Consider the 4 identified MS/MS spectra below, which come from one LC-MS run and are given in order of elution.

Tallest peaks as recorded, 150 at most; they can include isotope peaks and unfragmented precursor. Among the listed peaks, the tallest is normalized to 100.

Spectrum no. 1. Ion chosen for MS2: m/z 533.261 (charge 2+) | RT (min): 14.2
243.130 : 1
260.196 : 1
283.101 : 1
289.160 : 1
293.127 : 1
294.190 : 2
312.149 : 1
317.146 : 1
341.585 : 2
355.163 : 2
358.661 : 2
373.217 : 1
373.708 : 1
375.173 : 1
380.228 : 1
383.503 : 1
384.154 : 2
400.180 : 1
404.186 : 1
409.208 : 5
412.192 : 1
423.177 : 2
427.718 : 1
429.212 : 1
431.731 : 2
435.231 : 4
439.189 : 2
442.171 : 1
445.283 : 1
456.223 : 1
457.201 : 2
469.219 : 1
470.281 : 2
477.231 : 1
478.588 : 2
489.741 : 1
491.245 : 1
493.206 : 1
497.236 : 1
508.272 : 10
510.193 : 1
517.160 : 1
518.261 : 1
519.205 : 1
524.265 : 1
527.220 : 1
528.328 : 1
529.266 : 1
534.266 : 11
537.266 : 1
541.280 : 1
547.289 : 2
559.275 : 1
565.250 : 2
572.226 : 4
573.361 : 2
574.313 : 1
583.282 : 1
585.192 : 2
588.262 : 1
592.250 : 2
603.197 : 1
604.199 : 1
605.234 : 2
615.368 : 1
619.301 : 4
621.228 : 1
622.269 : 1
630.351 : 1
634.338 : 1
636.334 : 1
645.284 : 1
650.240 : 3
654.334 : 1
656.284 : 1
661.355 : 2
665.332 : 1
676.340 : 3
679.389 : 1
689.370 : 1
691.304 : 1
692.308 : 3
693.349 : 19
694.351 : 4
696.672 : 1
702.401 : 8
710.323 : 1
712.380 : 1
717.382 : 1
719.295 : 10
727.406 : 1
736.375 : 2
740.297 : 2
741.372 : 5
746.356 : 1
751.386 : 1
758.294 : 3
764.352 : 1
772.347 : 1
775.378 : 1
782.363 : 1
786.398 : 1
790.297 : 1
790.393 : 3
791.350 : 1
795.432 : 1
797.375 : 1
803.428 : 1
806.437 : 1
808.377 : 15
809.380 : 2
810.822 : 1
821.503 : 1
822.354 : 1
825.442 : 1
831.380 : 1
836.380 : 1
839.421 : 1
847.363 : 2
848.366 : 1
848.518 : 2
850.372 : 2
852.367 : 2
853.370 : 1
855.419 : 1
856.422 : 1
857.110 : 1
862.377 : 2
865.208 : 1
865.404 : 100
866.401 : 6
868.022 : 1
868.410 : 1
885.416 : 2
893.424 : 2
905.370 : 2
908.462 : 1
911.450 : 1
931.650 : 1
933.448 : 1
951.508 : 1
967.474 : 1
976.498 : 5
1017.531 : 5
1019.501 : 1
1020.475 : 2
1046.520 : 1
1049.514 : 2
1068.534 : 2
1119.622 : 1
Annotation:
409.208 y3 +DFK
508.272 y4 +V
636.334 y5 +Q
693.349 y6 +G
808.377 y7 +D
865.404 y8 +G
489.741 y9^2 +L
772.347 b8
491.245 y4-NH3
619.301 y5-NH3
676.340 y6-NH3
791.350 y7-NH3
355.163 b4-H2O
524.265 prec-H2O^2
400.180 int(DGQV)
694.351 y6 13C
809.380 y7 13C
866.401 y8 13C
Putative peptide: SLGDGQVDFK
Posterior probability: 0.99
Modified residues: none
Bonds covered: 8 of 9
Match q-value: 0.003
Organism: Caulobacter vibrioides
Observed mass: 1064.507 Da
Residues whose order the peaks leave open: F9-K10

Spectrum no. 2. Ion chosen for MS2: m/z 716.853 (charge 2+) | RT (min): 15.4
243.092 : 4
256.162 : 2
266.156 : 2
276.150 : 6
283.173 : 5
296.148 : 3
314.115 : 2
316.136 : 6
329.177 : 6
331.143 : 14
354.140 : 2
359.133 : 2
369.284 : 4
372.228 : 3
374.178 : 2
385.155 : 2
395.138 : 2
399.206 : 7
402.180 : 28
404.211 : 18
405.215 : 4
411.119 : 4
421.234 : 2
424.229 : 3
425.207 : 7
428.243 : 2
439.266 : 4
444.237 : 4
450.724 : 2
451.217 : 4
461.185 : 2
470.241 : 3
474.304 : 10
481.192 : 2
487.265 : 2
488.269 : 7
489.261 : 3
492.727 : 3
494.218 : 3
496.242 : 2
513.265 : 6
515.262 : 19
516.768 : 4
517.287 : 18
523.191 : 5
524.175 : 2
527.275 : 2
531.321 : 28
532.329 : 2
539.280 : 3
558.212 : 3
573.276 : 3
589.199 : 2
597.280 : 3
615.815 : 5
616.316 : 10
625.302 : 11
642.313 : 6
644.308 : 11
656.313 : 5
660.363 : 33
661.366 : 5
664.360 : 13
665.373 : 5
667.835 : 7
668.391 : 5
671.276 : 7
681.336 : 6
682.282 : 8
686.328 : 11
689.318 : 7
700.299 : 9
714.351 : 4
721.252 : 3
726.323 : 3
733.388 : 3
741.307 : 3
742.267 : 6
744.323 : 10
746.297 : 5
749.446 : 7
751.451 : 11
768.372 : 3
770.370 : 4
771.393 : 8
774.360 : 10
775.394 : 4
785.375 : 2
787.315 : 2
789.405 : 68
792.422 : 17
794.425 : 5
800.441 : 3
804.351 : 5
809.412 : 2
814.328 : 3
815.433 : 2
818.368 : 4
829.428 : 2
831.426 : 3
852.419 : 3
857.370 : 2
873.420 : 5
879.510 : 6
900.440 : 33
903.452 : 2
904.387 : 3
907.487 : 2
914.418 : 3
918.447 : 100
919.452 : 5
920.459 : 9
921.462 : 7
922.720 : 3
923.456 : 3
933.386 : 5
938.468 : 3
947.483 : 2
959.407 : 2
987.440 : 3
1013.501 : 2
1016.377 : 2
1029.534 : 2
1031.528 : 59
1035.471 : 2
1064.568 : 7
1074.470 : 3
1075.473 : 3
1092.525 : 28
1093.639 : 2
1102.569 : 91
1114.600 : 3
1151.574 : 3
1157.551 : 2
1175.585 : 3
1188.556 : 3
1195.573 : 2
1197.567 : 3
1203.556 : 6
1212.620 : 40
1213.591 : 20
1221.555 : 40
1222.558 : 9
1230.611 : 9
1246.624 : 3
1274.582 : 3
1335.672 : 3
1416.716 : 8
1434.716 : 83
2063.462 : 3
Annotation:
474.304 y4
531.321 y5 +G
660.363 y6 +E
789.405 y7 +E
918.447 y8 +E
1031.528 y9 +L
1102.569 y10 +A
1230.611 y11 +Q
615.815 y11^2
681.336 y12^2 +M
331.143 b3 +AMQ
402.180 b4 +A
515.262 b5 +L
644.308 b6 +E
959.407 b9 +EEG
1157.551 b11 +VV
771.393 y7-H2O
900.440 y8-H2O
450.724 y8-H2O^2
451.217 y8-NH3^2
1212.620 y11-H2O
1213.591 y11-NH3
314.115 b3-NH3
385.155 b4-NH3
487.265 a5
256.162 int(GVV)
532.329 y5 13C
661.366 y6 13C
919.452 y8 13C
Putative peptide: AMQALEEEGVVTR
Posterior probability: 0.99
Modified residues: none
Bonds covered: 10 of 12
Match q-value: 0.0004
Observed mass: 1431.691 Da
Residues whose order the peaks leave open: T12-R13

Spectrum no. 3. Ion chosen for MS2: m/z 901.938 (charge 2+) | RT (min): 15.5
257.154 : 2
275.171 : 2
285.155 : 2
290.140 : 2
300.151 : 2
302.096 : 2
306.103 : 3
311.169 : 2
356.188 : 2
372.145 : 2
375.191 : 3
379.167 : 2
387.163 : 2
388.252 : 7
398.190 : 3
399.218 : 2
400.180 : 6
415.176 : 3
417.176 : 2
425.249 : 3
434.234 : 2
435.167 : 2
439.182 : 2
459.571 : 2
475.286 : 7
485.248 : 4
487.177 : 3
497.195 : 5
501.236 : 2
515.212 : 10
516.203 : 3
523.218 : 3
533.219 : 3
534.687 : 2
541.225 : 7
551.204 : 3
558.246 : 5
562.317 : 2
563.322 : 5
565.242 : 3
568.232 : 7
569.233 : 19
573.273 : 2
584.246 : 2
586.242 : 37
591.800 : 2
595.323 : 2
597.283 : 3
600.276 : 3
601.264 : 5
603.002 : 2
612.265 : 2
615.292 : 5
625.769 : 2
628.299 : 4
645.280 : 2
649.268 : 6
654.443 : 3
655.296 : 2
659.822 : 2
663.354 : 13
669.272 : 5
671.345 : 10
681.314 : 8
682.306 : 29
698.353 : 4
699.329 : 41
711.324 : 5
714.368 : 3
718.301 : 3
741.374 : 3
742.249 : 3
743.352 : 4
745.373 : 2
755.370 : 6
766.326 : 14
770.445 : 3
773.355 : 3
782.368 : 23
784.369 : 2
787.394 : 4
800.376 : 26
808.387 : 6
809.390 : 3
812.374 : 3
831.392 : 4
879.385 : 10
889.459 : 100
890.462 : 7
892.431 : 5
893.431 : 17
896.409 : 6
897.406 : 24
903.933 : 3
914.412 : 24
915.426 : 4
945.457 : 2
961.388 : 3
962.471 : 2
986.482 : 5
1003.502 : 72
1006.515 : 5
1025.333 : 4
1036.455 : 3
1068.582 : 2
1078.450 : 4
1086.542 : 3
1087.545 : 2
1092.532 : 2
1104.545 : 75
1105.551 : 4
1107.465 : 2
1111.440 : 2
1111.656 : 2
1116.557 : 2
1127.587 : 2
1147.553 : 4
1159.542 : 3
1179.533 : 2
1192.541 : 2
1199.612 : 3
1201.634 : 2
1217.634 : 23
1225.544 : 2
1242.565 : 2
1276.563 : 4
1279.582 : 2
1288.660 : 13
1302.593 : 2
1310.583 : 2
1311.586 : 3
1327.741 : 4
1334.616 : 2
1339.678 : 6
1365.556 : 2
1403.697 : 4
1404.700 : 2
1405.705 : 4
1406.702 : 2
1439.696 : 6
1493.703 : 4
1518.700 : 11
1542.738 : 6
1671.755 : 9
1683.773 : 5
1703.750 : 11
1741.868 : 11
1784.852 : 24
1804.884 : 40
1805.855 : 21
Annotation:
275.171 y2 +QK
388.252 y3 +I
475.286 y4 +S
562.317 y5 +S
663.354 y6 +T
889.459 y8 +PE
1003.502 y9 +N
1104.545 y10 +T
1217.634 y11 +L
1288.660 y12 +A
1403.697 y13 +D
1518.700 y14 +D
285.155 b3 +ANV
400.180 b4 +D
515.212 b5 +D
586.242 b6 +A
699.329 b7 +L
800.376 b8 +T
914.412 b9 +N
986.482 y9-NH3
1086.542 y10-H2O
1199.612 y11-H2O
497.195 b5-H2O
568.232 b6-H2O
681.314 b7-H2O
682.306 b7-NH3
782.368 b8-H2O
896.409 b9-H2O
897.406 b9-NH3
1310.583 b13-H2O
558.246 a6
893.431 prec-NH3^2
300.151 int(DAL)
302.096 int(DDA)
615.292 int(PETSSI)
890.462 y8 13C
1087.545 y10-H2O 13C
1105.551 y10 13C
1311.586 b13-H2O 13C
1404.700 y13 13C
Putative peptide: ANVDDALTNPETSSIQK
Posterior probability: 0.99
Modified residues: none
Bonds covered: 12 of 16
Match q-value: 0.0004
Observed mass: 1801.861 Da
Residues whose order the peaks leave open: A1-V3, P10-E11, Q16-K17

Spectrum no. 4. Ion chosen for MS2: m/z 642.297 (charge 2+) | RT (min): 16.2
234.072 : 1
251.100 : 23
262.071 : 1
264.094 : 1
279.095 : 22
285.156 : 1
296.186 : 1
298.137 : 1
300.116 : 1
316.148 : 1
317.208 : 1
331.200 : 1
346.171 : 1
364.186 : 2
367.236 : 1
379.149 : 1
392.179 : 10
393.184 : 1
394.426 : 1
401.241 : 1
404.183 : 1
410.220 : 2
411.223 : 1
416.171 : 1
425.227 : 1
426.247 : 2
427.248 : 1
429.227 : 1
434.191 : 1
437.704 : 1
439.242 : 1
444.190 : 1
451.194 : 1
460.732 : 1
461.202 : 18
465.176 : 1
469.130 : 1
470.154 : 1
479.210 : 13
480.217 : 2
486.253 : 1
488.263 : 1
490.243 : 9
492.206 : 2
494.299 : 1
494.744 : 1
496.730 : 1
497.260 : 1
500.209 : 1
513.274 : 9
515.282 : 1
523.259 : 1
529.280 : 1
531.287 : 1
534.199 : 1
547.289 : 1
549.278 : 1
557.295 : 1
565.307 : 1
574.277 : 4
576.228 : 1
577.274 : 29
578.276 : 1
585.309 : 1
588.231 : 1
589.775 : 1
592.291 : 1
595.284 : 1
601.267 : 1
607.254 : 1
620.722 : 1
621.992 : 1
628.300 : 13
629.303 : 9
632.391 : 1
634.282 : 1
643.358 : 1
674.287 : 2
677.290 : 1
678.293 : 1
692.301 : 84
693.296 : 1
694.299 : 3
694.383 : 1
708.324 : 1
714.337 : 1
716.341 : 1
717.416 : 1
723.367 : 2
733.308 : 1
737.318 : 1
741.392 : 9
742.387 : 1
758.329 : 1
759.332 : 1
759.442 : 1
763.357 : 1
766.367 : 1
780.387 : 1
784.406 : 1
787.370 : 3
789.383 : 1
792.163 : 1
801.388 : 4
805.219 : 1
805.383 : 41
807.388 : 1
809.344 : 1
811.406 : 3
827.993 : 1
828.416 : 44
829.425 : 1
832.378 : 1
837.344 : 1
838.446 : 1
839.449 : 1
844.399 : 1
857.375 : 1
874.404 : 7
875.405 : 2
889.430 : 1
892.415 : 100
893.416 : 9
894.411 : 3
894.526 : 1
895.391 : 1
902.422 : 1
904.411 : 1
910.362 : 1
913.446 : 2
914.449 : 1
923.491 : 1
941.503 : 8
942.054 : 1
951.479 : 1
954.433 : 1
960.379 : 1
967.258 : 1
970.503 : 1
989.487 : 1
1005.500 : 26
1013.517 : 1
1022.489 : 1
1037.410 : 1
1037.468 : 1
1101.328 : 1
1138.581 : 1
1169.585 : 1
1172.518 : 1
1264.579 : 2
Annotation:
490.243 y4
577.274 y5 +S
692.301 y6 +D
805.383 y7 +I
892.415 y8 +S
1005.500 y9 +I
279.095 b2 +DY
392.179 b3 +I
479.210 b4 +S
592.291 b5 +I
426.247 y4-CH4SO
513.274 y5-CH4SO
628.300 y6-CH4SO
674.287 y6-H2O
787.370 y7-H2O
828.416 y8-CH4SO
874.404 y8-H2O
437.704 y8-H2O^2
941.503 y9-CH4SO
494.744 y9-NH3^2
461.202 b4-H2O
251.100 a2
364.186 a3
298.137 int(SID-H2O)
300.116 int(DSP)
316.148 int(SID)
393.184 b3 13C
427.248 y4-CH4SO 13C
480.217 b4 13C
578.276 y5 13C
629.303 y6-CH4SO 13C
829.425 y8-CH4SO 13C
875.405 y8-H2O 13C
893.416 y8 13C
Putative peptide: DYISIDSPM(ox)AR
Posterior probability: 0.99
Modified residues: oxidation on M9
Bonds covered: 6 of 10
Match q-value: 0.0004
Observed mass: 1282.579 Da
Residues whose order the peaks leave open: D1-Y2, P8-R11

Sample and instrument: Digest: trypsin. These spectra were measured on timsTOF Pro.